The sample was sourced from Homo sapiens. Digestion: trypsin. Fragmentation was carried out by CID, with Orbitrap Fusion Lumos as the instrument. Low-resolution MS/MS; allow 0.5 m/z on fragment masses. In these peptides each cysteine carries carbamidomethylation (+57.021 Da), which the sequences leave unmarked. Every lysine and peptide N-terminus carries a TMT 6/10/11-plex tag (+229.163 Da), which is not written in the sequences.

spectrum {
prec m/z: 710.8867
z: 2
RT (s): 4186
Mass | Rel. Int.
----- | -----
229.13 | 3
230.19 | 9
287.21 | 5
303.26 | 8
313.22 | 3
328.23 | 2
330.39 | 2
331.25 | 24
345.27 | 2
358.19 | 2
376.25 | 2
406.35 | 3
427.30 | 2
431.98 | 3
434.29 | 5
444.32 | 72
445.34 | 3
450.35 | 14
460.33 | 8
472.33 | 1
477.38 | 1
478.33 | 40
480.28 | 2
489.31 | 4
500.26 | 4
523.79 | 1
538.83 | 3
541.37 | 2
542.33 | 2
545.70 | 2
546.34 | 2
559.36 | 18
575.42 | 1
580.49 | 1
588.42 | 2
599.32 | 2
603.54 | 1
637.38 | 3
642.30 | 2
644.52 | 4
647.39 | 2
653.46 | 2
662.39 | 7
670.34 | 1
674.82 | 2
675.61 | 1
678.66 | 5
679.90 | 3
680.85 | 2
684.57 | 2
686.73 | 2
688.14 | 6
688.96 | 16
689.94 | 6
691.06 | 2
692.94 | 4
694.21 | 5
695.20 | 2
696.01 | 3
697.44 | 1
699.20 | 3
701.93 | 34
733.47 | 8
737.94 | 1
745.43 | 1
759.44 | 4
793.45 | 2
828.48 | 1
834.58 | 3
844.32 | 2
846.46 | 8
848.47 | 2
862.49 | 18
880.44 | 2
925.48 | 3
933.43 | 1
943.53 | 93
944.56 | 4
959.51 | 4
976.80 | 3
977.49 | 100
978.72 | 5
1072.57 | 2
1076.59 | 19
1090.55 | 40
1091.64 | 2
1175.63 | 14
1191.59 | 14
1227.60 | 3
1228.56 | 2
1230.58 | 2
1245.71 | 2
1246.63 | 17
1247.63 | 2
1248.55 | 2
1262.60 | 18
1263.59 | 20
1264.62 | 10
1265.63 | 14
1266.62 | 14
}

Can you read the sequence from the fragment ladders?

Given a precursor m/z of 710.8867 and a charge of 2+, the neutral mass equals 1419.759 Da.

Start at 19.018 (water plus a proton) and follow the y series from the C-terminus:
y(n) 444.32: +425.30 = a gap (residues unknown)
y(n) 559.36: +115.04 = D
y(n) 759.44: +200.08 = a mass that would fit A + E, or L/I + S, or T + V
y(n) 846.46: +87.02 = S
y(n) 943.53: +97.07 = P
y(n) 1090.55: +147.02 = F
Mass difference, last y ion to MH+: 330.22 = T with the terminal +229.16

b series read N-terminus first; origin at a proton (1.007):
b1 331.25: +330.24 = T with the terminal +229.16
b2 478.33: +147.08 = F
b4 662.39: +184.06 = a mass that would fit A + L/I, or P + S
b5 733.47: +71.08 = A
b6 862.49: +129.02 = E
b7 977.49: +115.00 = D
b8 1076.59: +99.10 = V
b9 1175.63: +99.04 = V
b10 1246.63: +71.00 = A
Remainder from the last b ion to MH+ minus water: 156.13 = R

Answer: the peptide is TFPSAEDVVAR, with calculated mass 1419.756 Da.

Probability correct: 0.99
Labelled peaks:
| m/z | ion |
|---|---|
| 444.32 | y4 |
| 559.36 | y5 |
| 759.44 | y7 |
| 846.46 | y8 |
| 943.53 | y9 |
| 1090.55 | y10 |
| 331.25 | b1 |
| 478.33 | b2 |
| 662.39 | b4 |
| 733.47 | b5 |
| 862.49 | b6 |
| 977.49 | b7 |
| 1076.59 | b8 |
| 1175.63 | b9 |
| 1246.63 | b10 |
| 229.13 | y2-NH3 |
| 328.23 | y3-NH3 |
| 925.48 | y9-H2O |
| 460.33 | b2-H2O |
| 644.52 | b4-H2O |
| 959.51 | b7-H2O |
| 303.26 | a1 |
| 450.35 | a2 |
| 834.58 | a6 |
| 701.93 | p-H2O++ |
| 445.34 | y4 iso1 |
| 944.56 | y9 iso1 |
| 1091.64 | y10 iso1 |
| 1247.63 | b10 iso1 |